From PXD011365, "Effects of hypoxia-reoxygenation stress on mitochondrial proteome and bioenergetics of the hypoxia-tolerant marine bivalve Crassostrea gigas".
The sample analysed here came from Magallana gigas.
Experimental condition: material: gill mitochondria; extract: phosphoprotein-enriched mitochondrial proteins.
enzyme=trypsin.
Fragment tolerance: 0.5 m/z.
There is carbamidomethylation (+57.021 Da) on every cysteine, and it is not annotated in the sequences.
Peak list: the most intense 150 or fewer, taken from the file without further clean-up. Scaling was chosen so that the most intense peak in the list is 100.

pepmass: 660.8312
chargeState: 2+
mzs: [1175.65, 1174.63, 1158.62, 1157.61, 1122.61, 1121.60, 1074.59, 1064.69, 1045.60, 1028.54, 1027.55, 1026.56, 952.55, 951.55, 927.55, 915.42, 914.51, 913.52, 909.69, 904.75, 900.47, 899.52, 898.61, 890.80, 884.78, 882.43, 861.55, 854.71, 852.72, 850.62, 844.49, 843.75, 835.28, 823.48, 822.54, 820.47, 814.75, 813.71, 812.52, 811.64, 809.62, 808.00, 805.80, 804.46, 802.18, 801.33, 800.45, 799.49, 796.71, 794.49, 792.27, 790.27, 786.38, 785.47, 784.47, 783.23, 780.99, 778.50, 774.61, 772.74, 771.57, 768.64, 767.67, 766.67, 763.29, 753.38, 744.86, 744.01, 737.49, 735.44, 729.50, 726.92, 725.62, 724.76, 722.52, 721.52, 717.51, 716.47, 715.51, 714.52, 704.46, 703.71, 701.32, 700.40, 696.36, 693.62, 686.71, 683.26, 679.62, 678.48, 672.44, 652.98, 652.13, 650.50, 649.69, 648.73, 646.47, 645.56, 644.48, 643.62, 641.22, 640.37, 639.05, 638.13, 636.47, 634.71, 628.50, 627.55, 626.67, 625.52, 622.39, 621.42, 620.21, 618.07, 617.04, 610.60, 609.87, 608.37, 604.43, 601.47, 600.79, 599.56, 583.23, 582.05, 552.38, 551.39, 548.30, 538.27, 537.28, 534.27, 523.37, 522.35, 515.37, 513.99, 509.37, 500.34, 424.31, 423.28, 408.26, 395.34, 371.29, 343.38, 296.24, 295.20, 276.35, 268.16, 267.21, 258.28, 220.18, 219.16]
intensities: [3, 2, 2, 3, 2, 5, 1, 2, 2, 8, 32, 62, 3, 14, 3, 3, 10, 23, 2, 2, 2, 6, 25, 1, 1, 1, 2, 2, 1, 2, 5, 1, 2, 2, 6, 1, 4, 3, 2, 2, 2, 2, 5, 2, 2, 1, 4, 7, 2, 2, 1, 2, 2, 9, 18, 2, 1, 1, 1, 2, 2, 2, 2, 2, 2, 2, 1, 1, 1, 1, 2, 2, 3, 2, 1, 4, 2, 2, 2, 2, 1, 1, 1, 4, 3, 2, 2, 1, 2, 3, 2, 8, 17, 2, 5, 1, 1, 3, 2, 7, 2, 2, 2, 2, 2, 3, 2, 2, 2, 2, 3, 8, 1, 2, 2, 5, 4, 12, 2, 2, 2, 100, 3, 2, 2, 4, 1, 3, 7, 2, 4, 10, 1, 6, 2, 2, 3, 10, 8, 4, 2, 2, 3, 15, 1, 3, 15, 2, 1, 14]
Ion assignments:
* 423.28 = y3
* 522.35 = y4
* 621.42 = y5
* 784.47 = y6
* 913.52 = y7
* 1026.56 = y8
* 1157.61 = y9
* 295.20 = b2
* 408.26 = b3
* 537.28 = b4
* 700.40 = b5
* 799.49 = b6
* 898.61 = b7
* 604.43 = y5-NH3
* 267.21 = a2
* 509.37 = a4
* 652.13 = p-H2O++
* 424.31 = y3 M+1
* 523.37 = y4 M+1
* 622.39 = y5 M+1
* 701.32 = b5 M+1
* 785.47 = y6 M+1
* 800.45 = b6 M+1
* 899.52 = b7 M+1
* 914.51 = y7 M+1
* 1027.55 = y8 M+1
* 1158.62 = y9 M+1
Match: YMLEYVVFEK, probability 99%
PTMs: none
Monoisotopic mass: 1319.6472 Da
Mass error: +0.5 ppm
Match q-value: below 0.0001
Observed mass: 1319.648 Da